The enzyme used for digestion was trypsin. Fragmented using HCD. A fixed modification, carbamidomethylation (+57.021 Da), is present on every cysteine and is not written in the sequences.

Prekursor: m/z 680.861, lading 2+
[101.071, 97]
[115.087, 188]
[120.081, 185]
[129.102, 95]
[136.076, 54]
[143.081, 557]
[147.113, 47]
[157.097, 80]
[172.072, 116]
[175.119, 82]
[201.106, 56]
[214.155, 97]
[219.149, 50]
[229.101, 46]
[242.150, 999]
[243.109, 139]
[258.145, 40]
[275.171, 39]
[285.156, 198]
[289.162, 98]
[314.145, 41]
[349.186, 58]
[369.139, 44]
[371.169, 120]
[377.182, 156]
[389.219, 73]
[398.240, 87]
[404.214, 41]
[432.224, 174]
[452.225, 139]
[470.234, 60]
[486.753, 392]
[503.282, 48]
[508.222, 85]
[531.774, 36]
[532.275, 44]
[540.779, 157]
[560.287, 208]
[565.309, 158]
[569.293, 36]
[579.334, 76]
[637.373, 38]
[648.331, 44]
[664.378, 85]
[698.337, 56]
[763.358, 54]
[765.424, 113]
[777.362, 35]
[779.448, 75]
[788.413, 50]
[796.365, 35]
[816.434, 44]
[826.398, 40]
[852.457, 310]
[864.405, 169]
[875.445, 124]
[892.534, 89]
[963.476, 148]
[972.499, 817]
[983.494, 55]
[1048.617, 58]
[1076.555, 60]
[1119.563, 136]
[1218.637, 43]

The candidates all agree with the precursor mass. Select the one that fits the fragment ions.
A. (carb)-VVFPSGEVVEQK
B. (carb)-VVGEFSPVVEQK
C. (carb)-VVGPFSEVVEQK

Result: A, (carb)-VVFPSGEVVEQK. Matched ions (b and y): 14 for A, 10 for B and 10 for C.

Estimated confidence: confident, 99%
Interpreted peaks: y1 = 147.113 | y2 = 275.171 | y3 = 404.214 | y4 = 503.282 | y7 = 788.413 | y8 = 875.445 | y9 = 972.499 | y9++ = 486.753 | y10 = 1119.563 | y10++ = 560.287 | y11 = 1218.637 | b1 = 143.081 | b2 = 242.150 | b3 = 389.219 | y1-H2O = 129.102 | y2-NH3 = 258.145 | a1 = 115.087 | a2 = 214.155 | int. PSGEVV = 569.293 | Q immonium = 101.071 | F immonium = 120.081